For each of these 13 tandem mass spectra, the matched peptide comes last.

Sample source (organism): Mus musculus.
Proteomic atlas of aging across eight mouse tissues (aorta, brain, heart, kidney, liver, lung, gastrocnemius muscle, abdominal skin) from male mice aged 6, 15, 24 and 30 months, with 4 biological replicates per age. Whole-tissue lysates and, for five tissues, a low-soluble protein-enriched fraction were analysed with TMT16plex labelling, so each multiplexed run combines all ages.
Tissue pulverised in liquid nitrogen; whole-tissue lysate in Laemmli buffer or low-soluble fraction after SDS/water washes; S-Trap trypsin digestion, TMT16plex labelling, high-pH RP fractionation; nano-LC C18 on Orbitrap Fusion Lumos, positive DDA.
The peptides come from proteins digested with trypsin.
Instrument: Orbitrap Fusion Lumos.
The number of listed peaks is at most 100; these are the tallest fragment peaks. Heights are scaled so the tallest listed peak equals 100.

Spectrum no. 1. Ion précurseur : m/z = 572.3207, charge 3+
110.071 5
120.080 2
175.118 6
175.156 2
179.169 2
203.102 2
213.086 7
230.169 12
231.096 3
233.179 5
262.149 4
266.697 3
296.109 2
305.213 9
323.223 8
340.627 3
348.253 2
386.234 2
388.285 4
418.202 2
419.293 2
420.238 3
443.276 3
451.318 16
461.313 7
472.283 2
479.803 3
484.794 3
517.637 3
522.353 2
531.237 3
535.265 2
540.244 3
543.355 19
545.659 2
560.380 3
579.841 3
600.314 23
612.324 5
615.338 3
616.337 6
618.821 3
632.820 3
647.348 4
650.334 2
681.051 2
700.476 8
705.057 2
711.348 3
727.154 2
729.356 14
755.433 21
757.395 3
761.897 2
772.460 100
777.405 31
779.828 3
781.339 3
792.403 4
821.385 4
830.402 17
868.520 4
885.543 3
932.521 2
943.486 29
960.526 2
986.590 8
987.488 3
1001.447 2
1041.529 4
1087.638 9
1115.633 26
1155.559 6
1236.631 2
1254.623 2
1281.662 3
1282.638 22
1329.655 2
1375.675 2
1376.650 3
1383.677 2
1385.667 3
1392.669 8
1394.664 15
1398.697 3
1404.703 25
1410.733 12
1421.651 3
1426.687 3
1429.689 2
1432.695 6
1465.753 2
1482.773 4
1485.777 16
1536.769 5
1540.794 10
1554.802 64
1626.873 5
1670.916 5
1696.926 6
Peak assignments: 203.102 -> internal TE-CO; 213.086 -> internal PD; 231.096 -> internal TE; 305.213 -> tag ion; 443.276 -> b5++; 451.318 -> y1+; 461.313 -> b1+; 484.794 -> b6-H2O++; 543.355 -> b2-NH3+; 560.380 -> b2+; 600.314 -> y2+; 632.820 -> b8++; 711.348 -> y3-H2O+; 729.356 -> y3+; 755.433 -> b4-NH3+; 772.460 -> b4+; 830.402 -> y4+; 868.520 -> b5-NH3+; 885.543 -> b5+; 943.486 -> y5+; 986.590 -> b6+; 1087.638 -> a7+; 1115.633 -> b7+; 1155.559 -> y7+; 1236.631 -> y8-H2O+; 1254.623 -> y8+
Best match: [+304.2071]-RVPDITEC[+45.9877]K[+304.2071] (prob. 90%)

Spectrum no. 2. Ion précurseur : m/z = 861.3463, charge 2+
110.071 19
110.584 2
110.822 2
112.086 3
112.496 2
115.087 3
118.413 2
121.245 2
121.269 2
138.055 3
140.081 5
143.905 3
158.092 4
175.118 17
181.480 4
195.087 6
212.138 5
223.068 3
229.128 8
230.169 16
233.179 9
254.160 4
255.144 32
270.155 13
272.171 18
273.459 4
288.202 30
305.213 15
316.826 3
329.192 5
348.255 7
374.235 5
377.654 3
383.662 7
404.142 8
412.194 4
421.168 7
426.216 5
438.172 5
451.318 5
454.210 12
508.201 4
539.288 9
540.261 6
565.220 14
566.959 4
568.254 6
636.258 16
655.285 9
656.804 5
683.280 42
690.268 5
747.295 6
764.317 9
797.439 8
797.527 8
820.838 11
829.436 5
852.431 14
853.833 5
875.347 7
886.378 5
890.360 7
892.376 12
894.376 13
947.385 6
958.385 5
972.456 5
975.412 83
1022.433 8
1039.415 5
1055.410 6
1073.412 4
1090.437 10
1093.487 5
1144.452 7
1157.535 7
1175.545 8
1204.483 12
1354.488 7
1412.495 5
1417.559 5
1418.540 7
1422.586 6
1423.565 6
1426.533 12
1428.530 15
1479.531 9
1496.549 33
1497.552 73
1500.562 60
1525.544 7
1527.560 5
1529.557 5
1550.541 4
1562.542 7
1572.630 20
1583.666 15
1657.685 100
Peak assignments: 112.086 -> imm. R-NH3; 158.092 -> y1-NH3+; 175.118 -> y1+; 254.160 -> y2-H2O+; 255.144 -> y2-NH3+; 272.171 -> y2+; 305.213 -> tag ion; 404.142 -> y3-NH3+; 421.168 -> y3+; 426.216 -> a1+; 454.210 -> b1+; 508.201 -> y4+; 540.261 -> a2+; 565.220 -> y5+; 568.254 -> b2+; 636.258 -> y6+; 655.285 -> a3+; 683.280 -> b3+; 747.295 -> y7-NH3+; 764.317 -> y7+; 875.347 -> y8-NH3+; 892.376 -> y8+; 894.376 -> b5-CH4SO+; 975.412 -> y9-CH4SO+; 1022.433 -> b6-CH4SO+; 1039.415 -> y9+; 1090.437 -> y10-CH4SO+; 1204.483 -> y11-CH4SO+; 1529.557 -> b11-H2O+
Best match: [+304.2071]-C[+45.9877]NDM[+15.9949]QQAGSC[+45.9877]PR (prob. 90%)

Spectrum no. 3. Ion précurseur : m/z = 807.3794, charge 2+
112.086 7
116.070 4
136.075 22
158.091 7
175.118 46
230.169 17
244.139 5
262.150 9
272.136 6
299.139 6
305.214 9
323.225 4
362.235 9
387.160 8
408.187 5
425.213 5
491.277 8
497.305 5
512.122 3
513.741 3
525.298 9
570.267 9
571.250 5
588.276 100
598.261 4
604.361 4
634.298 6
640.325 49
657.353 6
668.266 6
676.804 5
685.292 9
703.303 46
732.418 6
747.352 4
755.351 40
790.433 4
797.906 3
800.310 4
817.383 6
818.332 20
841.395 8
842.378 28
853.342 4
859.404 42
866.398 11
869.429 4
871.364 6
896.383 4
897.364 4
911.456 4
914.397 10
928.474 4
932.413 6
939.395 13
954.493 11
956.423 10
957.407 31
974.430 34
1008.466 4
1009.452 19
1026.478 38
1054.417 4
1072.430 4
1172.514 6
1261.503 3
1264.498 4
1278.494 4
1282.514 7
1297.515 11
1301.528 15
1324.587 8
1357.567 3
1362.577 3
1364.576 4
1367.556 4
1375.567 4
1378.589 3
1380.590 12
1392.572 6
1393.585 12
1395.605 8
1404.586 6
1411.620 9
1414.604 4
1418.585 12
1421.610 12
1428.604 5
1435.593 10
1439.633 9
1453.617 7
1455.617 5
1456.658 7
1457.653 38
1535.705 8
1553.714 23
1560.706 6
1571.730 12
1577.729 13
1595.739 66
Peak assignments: 112.086 -> imm. R-NH3; 136.075 -> imm. Y; 158.091 -> y1-NH3+; 175.118 -> y1+; 244.139 -> y2-H2O+; 262.150 -> y2+; 272.136 -> internal DR; 305.214 -> tag ion; 362.235 -> b1+; 387.160 -> internal DDR; 408.187 -> y3-NH3+; 425.213 -> y3+; 497.305 -> a2+; 513.741 -> b6++; 525.298 -> b2+; 570.267 -> y4-H2O+; 571.250 -> y4-NH3+; 588.276 -> y4+; 598.261 -> internal RDYY; 640.325 -> b3+; 676.804 -> b8++; 685.292 -> y5-H2O+; 703.303 -> y5+; 755.351 -> b4+; 841.395 -> y6-H2O+; 842.378 -> y6-NH3+; 859.404 -> y6+; 911.456 -> b5+; 956.423 -> y7-H2O+; 957.407 -> y7-NH3+; 974.430 -> y7+; 1008.466 -> b6-H2O+; 1009.452 -> b6-NH3+; 1026.478 -> b6+; 1072.430 -> y8-NH3+; 1172.514 -> b7-NH3+; 1439.633 -> b9+
Best match: (tmtpro)-GYDDRDYYSR (prob. 99%)
Matched intensity: 55%

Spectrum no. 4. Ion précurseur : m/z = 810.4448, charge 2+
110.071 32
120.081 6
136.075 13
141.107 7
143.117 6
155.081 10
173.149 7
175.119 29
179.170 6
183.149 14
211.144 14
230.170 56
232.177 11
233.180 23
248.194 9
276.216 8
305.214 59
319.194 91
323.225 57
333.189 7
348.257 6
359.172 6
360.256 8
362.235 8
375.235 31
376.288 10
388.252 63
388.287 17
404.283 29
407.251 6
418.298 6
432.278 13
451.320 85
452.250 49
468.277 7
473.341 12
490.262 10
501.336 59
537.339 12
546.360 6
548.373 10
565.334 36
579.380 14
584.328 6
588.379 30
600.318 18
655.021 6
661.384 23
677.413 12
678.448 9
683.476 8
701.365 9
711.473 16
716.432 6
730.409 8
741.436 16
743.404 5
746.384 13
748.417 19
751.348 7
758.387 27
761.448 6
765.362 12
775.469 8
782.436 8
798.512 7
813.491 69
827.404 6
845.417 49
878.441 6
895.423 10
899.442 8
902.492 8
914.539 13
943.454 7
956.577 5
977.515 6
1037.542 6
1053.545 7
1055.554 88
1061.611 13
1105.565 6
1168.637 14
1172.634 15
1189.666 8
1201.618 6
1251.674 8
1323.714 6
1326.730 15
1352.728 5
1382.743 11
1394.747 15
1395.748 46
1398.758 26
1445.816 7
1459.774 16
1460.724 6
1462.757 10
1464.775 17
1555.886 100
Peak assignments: 305.214 -> tag ion; 451.320 -> y1+; 452.250 -> b1+; 501.336 -> b2-CH4SO+; 537.339 -> a2+; 565.334 -> b2+; 600.318 -> y2+; 701.365 -> y3+; 711.473 -> b4-CH4SO+; 758.387 -> y4+; 775.469 -> b4+; 827.404 -> y5-H2O+; 845.417 -> y5+; 956.577 -> b7-CH4SO+; 1037.542 -> y7-H2O+; 1055.554 -> y7+; 1105.565 -> b8-CH4SO+; 1168.637 -> y8+
Best match: [+304.2071]-M[+15.9949]LPISGTC[+45.9877]K[+304.2071] (prob. 90%)

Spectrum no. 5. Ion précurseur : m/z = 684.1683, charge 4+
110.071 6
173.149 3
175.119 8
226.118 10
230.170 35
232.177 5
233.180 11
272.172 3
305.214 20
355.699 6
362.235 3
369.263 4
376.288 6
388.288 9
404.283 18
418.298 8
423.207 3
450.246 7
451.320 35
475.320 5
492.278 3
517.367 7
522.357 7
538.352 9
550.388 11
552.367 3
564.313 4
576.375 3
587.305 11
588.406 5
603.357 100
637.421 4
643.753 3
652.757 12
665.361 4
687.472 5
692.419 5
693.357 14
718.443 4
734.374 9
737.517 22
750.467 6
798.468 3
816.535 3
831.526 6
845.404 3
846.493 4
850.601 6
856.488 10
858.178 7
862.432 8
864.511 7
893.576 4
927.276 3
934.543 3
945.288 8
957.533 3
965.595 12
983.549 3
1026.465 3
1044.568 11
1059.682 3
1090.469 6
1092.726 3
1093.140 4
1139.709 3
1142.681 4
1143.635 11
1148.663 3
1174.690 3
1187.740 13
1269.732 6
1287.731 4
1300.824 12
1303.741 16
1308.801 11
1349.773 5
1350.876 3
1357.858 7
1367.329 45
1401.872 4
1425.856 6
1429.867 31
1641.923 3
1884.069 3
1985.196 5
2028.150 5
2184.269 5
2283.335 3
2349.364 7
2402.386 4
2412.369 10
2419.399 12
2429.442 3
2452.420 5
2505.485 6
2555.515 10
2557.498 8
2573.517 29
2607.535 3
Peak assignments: 305.214 -> tag ion; 418.298 -> b1+; 451.320 -> y1+; 538.352 -> b4-NH3++; 550.388 -> y2+; 750.467 -> y4+; 846.493 -> y5-H2O+; 850.601 -> b2+; 864.511 -> y5+; 1092.726 -> b4+; 1308.801 -> b6+; 1367.329 -> precursor++; 1425.856 -> y7+; 1641.923 -> y9+; 1884.069 -> y11+; 2184.269 -> b11+; 2283.335 -> b12+
Best match: (tmtpro)-LK(tmtpro)IETDK(tmtpro)ENAEVK(tmtpro) (prob. 90%)
Matched intensity: 21%

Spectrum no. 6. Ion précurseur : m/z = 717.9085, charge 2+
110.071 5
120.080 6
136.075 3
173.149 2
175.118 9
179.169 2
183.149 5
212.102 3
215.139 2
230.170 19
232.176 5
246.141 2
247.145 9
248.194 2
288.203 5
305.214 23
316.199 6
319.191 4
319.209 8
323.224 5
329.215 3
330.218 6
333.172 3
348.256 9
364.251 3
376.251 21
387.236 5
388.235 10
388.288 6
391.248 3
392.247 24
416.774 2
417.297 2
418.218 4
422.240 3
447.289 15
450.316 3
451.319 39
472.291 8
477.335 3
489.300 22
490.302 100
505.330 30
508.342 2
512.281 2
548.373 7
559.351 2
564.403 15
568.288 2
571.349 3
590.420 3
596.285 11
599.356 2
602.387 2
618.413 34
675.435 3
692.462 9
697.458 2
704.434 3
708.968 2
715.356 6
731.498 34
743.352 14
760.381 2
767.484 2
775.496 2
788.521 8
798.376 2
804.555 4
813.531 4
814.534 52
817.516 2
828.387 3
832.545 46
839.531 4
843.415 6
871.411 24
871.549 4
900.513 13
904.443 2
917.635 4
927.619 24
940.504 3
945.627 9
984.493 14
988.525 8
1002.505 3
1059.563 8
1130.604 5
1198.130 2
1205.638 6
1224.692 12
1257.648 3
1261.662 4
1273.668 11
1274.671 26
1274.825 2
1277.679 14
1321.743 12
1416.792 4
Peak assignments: 120.080 -> imm. F; 305.214 -> tag ion; 348.256 -> a1+; 376.251 -> b1+; 447.289 -> b2+; 451.319 -> y1+; 564.403 -> y2+; 568.288 -> a3+; 596.285 -> b3+; 675.435 -> y3-NH3+; 692.462 -> y3+; 715.356 -> a4+; 743.352 -> b4+; 839.531 -> y4+; 843.415 -> a5+; 871.411 -> b5+; 984.493 -> b6+; 988.525 -> y5+; 1059.563 -> y6+
Best match: [+304.2071]-AAC[+45.9877]FQLK[+304.2071] (prob. 90%)

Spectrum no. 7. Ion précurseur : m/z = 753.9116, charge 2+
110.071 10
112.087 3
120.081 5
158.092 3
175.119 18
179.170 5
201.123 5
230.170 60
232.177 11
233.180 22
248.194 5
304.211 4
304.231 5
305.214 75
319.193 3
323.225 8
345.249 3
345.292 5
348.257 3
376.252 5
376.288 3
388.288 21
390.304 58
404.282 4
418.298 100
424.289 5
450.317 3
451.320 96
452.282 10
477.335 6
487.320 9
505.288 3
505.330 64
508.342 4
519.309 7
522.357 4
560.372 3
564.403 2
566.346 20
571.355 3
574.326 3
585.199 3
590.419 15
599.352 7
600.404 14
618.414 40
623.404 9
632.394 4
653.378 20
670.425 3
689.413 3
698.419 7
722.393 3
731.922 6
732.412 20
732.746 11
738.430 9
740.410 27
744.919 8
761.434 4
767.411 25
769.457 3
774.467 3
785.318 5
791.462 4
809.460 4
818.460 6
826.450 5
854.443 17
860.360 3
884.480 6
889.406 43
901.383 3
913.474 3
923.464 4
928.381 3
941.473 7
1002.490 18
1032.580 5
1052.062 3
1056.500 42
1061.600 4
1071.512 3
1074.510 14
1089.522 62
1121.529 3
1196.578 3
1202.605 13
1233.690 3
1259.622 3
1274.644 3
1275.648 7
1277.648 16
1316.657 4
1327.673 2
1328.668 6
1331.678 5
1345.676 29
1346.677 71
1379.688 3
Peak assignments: 201.123 -> internal SI; 305.214 -> tag ion; 390.304 -> a1+; 418.298 -> b1+; 451.320 -> y1+; 477.335 -> a2+; 487.320 -> b2-H2O+; 505.330 -> b2+; 566.346 -> y2+; 590.419 -> a3+; 600.404 -> b3-H2O+; 618.414 -> b3+; 653.378 -> y3+; 722.393 -> y4-H2O+; 740.410 -> y4+; 767.411 -> b4+; 826.450 -> a5+; 854.443 -> b5+; 889.406 -> y5+; 913.474 -> a6+; 923.464 -> b6-H2O+; 941.473 -> b6+; 1002.490 -> y6+; 1056.500 -> b7+; 1071.512 -> y7-H2O+; 1089.522 -> y7+
Best match: [+304.2071]-ISIC[+45.9877]SSDK[+304.2071] (prob. 90%)

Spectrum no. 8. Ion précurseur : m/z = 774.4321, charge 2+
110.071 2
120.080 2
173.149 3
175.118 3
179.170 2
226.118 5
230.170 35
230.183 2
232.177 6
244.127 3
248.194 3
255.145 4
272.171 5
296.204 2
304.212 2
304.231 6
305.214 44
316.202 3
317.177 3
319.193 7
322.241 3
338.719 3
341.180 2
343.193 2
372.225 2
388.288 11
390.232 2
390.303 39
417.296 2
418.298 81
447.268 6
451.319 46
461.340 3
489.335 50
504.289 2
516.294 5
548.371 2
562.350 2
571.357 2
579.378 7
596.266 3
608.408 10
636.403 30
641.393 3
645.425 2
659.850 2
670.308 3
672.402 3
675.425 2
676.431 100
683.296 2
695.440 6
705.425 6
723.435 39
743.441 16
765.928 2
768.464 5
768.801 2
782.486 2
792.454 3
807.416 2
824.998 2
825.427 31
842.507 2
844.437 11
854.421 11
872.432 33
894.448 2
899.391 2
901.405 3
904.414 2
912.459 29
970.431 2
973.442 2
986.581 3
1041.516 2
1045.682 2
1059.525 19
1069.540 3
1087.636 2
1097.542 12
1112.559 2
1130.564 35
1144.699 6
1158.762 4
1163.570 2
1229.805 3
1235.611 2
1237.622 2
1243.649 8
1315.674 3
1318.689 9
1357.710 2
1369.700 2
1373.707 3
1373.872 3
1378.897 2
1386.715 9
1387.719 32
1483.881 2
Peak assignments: 120.080 -> imm. F; 226.118 -> internal PQ; 305.214 -> tag ion; 390.303 -> a1+; 418.298 -> b1+; 451.319 -> y1+; 461.340 -> a2+; 489.335 -> b2+; 562.350 -> y2-NH3+; 579.378 -> y2+; 608.408 -> a3+; 636.403 -> b3+; 676.431 -> y3+; 695.440 -> a4+; 705.425 -> b4-H2O+; 723.435 -> b4+; 807.416 -> y4-H2O+; 825.427 -> y4+; 844.437 -> a5+; 854.421 -> b5-H2O+; 872.432 -> b5+; 894.448 -> y5-H2O+; 912.459 -> y5+; 1041.516 -> y6-H2O+; 1059.525 -> y6+; 1097.542 -> b7+; 1112.559 -> y7-H2O+; 1130.564 -> y7+
Best match: [+304.2071]-IAFSC[+45.9877]PQK[+304.2071] (prob. 90%)

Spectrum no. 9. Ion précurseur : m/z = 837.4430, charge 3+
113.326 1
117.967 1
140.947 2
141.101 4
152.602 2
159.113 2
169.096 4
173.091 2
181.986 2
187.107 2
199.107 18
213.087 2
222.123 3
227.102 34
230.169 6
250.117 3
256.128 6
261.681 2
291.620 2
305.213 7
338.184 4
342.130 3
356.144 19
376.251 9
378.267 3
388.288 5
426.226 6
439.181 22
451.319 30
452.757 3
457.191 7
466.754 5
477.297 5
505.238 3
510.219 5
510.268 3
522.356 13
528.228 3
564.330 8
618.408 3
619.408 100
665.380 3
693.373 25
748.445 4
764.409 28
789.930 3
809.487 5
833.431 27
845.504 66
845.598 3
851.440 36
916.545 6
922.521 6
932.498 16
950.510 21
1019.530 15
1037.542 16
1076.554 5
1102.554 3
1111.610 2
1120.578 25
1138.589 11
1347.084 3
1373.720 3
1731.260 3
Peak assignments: 141.101 -> internal AP-CO; 159.113 -> internal SV-CO; 169.096 -> internal AP; 173.091 -> internal TA; 187.107 -> internal SV; 199.107 -> internal TP; 227.102 -> internal PE; 261.681 -> y2++; 305.213 -> tag ion; 356.144 -> internal PEE; 376.251 -> b1+; 451.319 -> y1+; 457.191 -> internal TPEE; 477.297 -> b2+; 522.356 -> y2+; 528.228 -> internal PEETA; 564.330 -> b3+; 619.408 -> y3+; 665.380 -> a4+; 693.373 -> b4+; 748.445 -> y4+; 764.409 -> b5+; 833.431 -> b6-H2O+; 845.504 -> y5+; 851.440 -> b6+; 916.545 -> y6+; 932.498 -> b7-H2O+; 950.510 -> b7+; 1019.530 -> b8-H2O+; 1037.542 -> b8+; 1120.578 -> b9-H2O+; 1138.589 -> b9+
Best match: (tmtpro)-ATSEASVSTPEETAPEPAK(tmtpro) (prob. 99%)
Matched intensity: 82%

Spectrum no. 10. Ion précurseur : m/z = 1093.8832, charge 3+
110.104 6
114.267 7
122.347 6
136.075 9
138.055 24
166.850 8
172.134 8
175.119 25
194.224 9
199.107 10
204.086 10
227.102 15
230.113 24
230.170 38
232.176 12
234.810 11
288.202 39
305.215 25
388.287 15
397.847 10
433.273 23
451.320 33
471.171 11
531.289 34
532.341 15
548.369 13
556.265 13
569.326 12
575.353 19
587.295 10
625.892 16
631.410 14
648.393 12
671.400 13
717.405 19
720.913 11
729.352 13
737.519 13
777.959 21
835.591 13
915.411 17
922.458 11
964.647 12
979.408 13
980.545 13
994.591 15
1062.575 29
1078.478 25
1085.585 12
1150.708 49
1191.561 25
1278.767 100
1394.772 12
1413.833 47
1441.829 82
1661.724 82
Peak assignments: 136.075 -> imm. Y; 175.119 -> y1+; 305.215 -> tag ion; 471.171 -> internal PEED; 531.289 -> y4+; 729.352 -> y6-CH4SO+; 737.519 -> b1+; 777.959 -> b8++; 915.411 -> y8-CH4SO+; 964.647 -> b3+; 979.408 -> y8+; 1078.478 -> y9-CH4SO+; 1150.708 -> b5+; 1191.561 -> y10-CH4SO+; 1278.767 -> b6+; 1413.833 -> a7+; 1441.829 -> b7+; 1661.724 -> y14-CH4SO+
Best match: (tmtpro)-K(tmtpro)VQADQYIPEEDIYGEM(ox)DNIER (prob. 90%)
Matched intensity: 51%

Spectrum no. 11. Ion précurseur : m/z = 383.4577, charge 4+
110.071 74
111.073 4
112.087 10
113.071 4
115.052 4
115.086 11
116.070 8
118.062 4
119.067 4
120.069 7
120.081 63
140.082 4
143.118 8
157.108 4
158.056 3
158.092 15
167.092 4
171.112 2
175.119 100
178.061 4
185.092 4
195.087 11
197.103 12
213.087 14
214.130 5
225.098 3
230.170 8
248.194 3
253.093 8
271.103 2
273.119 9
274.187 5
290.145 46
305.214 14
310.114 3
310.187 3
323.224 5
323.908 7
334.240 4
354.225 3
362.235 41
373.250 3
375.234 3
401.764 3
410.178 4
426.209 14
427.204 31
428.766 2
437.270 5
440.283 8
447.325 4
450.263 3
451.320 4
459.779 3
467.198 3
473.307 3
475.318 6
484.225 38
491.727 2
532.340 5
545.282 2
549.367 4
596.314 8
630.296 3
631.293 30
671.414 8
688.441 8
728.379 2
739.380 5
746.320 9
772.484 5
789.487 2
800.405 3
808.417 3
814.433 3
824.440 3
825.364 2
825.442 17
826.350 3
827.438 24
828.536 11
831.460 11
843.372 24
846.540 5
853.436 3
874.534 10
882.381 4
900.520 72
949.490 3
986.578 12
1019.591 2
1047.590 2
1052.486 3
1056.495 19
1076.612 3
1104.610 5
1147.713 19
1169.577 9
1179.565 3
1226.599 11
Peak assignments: 110.071 -> imm. H; 111.073 -> imm. H iso1; 112.087 -> imm. R-NH3; 120.081 -> imm. F; 143.118 -> internal LG-CO; 157.108 -> y1-H2O+; 158.092 -> y1-NH3+; 167.092 -> internal GH-CO; 171.112 -> internal LG; 175.119 -> y1+; 185.092 -> internal PD-CO; 195.087 -> internal GH; 213.087 -> internal PD; 214.130 -> internal GR; 225.098 -> internal HD-CO; 253.093 -> internal HD; 273.119 -> y2-NH3+; 290.145 -> y2+; 305.214 -> tag ion; 310.114 -> internal GHD; 334.240 -> a1+; 362.235 -> b1+; 410.178 -> y3-NH3+; 426.209 -> internal GRPD; 427.204 -> y3+; 447.325 -> a2+; 467.198 -> y4-NH3+; 475.318 -> b2+; 484.225 -> y4+; 491.727 -> y8-NH3++; 532.340 -> b3+; 631.293 -> y5+; 671.414 -> b4-NH3+; 688.441 -> b4+; 746.320 -> y6+; 825.364 -> y7-H2O+; 826.350 -> y7-NH3+; 843.372 -> y7+; 900.520 -> b6+; 1019.591 -> a7+; 1047.590 -> b7+; 1056.495 -> y9+; 1076.612 -> a8+; 1104.610 -> b8+; 1169.577 -> y10+
Best match: (tmtpro)-GLGRPDFGHDR (prob. 99%)
Matched intensity: 70%

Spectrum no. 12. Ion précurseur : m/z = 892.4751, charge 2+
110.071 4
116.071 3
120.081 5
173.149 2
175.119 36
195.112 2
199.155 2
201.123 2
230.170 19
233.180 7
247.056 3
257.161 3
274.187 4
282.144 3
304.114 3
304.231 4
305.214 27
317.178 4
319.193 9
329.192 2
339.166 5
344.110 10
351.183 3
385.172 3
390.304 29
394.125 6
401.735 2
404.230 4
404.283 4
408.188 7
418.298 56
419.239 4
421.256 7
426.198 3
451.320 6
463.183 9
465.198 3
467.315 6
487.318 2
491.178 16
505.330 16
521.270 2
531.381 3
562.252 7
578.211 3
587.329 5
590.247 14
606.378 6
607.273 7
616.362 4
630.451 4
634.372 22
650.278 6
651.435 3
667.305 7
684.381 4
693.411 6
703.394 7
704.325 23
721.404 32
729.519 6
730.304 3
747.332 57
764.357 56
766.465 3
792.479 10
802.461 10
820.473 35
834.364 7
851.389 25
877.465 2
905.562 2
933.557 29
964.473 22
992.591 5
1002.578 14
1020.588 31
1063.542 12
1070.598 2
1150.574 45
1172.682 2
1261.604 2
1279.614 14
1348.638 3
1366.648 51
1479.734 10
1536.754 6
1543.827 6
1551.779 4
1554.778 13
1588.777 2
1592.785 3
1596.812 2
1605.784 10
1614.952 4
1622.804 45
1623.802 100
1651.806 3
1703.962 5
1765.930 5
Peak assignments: 120.081 -> imm. F; 175.119 -> y1+; 195.112 -> internal PP; 201.123 -> internal LS; 247.056 -> internal PC[+45.9877]; 257.161 -> y2-NH3+; 274.187 -> y2+; 282.144 -> internal SPP; 304.114 -> internal SES; 305.214 -> tag ion; 344.110 -> internal PPC[+45.9877]; 390.304 -> a1+; 394.125 -> internal PC[+45.9877]F; 404.230 -> y3-NH3+; 418.298 -> b1+; 421.256 -> y3+; 426.198 -> y7++; 487.318 -> b2-H2O+; 491.178 -> internal PPC[+45.9877]F; 505.330 -> b2+; 590.247 -> internal PPC[+45.9877]FV; 606.378 -> a3+; 616.362 -> b3-H2O+; 634.372 -> b3+; 650.278 -> y5-NH3+; 667.305 -> y5+; 693.411 -> a4+; 703.394 -> b4-H2O+; 721.404 -> b4+; 747.332 -> y6-NH3+; 764.357 -> y6+; 792.479 -> a5+; 802.461 -> b5-H2O+; 820.473 -> b5+; 834.364 -> y7-NH3+; 851.389 -> y7+; 905.562 -> a6+; 933.557 -> b6+; 964.473 -> y8+; 992.591 -> a7+; 1002.578 -> b7-H2O+; 1020.588 -> b7+; 1063.542 -> y9+; 1150.574 -> y10+; 1261.604 -> y11-H2O+; 1279.614 -> y11+; 1348.638 -> y12-H2O+; 1366.648 -> y12+
Best match: [+304.2071]-LSESVLSPPC[+45.9877]FVR (prob. 90%)

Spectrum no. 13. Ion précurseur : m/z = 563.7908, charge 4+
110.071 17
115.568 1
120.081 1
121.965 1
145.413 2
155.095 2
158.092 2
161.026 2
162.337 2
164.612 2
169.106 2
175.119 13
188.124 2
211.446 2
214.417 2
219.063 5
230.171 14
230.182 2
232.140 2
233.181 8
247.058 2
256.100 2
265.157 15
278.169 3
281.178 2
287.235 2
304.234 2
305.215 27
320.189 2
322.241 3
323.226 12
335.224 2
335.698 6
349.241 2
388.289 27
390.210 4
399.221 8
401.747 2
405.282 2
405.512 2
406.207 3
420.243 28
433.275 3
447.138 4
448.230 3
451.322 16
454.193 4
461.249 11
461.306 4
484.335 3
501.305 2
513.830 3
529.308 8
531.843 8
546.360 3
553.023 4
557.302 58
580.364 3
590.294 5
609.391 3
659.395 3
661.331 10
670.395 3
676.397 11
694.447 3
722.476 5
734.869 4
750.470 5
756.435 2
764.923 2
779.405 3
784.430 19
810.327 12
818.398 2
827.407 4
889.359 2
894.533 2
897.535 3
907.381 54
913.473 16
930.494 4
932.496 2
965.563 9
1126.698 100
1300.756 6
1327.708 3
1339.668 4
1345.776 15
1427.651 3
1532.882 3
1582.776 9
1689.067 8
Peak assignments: 110.071 -> imm. H; 158.092 -> y1-NH3+; 175.119 -> y1+; 219.063 -> internal PC[+45.9877]-CO; 247.058 -> internal PC[+45.9877]; 305.215 -> tag ion; 335.698 -> b3++; 390.210 -> y4+; 420.243 -> b1+; 447.138 -> internal PC[+45.9877]AE; 448.230 -> b5-H2O++; 454.193 -> y9++; 461.249 -> y5+; 529.308 -> a2+; 557.302 -> b2+; 590.294 -> y6+; 661.331 -> y7+; 670.395 -> b3+; 676.397 -> internal NEK[+304.2071]; 734.869 -> y11++; 756.435 -> a4+; 784.430 -> b4+; 810.327 -> y8+; 889.359 -> y9-H2O+; 907.381 -> y9+; 913.473 -> b5+; 1345.776 -> b6+; 1582.776 -> y12+
Best match: [+304.2071]-DHLNEK[+304.2071]PC[+45.9877]AEAGSAR (prob. 90%)